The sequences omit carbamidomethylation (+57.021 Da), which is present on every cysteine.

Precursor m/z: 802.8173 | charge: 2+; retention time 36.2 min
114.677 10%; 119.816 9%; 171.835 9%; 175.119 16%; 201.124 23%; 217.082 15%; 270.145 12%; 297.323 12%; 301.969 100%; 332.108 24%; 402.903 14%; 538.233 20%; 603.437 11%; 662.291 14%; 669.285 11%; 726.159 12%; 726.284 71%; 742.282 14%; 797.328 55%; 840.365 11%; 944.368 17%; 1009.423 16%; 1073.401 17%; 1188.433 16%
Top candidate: ISSEDEM[Oxidation]AGMDM[Oxidation]TR 80%; ISSEDEM[Oxidation]AGM[Oxidation]DMTR 15%
Positional isomers that this scan does not fully resolve.
Source protein: Ammonium transporter 1 member 1 (AMT1-1, P54144) | Location: 448-461 | Neutral mass: 1603.620 Da
Labelled peaks for the first candidate: 175.119 y1, 201.124 b2, 217.082 int. SE, 270.145 b3-H2O, 332.108 int. SED, 538.233 y4, 662.291 y6-CH4SO, 726.284 y6, 797.328 y7, 944.368 y8, 1073.401 y9, 1188.433 y10

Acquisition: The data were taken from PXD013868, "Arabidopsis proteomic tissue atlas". Source organism: Arabidopsis thaliana. Proteins were cut into peptides with trypsin. Which instrument and fragmentation? Q Exactive HF and HCD.